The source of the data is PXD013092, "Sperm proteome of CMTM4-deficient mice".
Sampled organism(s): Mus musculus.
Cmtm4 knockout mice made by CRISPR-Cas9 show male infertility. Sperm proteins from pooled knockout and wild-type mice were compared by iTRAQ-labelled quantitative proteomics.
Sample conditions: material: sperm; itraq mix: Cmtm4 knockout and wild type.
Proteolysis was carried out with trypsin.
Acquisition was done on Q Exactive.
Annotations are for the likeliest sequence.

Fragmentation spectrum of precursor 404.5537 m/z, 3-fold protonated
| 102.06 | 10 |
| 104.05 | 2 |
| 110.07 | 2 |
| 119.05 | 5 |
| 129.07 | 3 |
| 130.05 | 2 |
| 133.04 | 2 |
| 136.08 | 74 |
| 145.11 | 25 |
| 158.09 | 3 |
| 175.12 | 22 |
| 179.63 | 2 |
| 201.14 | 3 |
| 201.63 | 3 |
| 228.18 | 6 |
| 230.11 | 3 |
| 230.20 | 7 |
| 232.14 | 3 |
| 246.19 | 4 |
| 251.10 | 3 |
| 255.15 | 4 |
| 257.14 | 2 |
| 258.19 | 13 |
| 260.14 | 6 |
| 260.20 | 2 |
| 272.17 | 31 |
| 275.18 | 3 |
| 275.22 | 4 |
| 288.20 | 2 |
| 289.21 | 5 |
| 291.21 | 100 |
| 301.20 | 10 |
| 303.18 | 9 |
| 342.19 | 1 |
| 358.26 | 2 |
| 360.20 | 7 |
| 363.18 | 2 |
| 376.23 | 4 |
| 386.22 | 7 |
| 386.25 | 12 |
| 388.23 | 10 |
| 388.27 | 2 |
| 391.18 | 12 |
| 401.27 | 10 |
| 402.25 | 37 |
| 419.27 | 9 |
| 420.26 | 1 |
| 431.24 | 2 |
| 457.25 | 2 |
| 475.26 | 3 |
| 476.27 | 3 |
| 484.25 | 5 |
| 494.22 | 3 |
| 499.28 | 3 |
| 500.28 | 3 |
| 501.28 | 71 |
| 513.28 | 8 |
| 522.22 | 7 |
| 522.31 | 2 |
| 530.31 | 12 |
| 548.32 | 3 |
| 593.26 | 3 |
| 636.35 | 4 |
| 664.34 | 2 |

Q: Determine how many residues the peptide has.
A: 7 amino acid residues.

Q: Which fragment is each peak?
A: y1 291.21; y2 419.27; y3 548.32; b1 258.19; b2 386.25; b3 501.28; b4 664.34; y2-H2O 401.27; y2-NH3 402.25; y2-NH3(2+) 201.63; y3-H2O 530.31; b3-NH3 484.25; a1 230.20; a2 358.26; a4 636.35; immonium E 102.06; immonium Y 136.08; intact tag 145.11

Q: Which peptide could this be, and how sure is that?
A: (itraq4)-LQDYEQK(itraq4)
Estimated probability: 98%
Other candidates: none

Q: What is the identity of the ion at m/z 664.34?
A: It is b4 at m/z 664.34: the first 4 residues (LQDY), charge 1+.

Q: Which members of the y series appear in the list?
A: y1, y2 and y3.

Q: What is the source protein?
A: Ezrin (Ezr, P26040), residues 351 to 357.

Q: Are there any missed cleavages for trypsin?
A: No site was missed.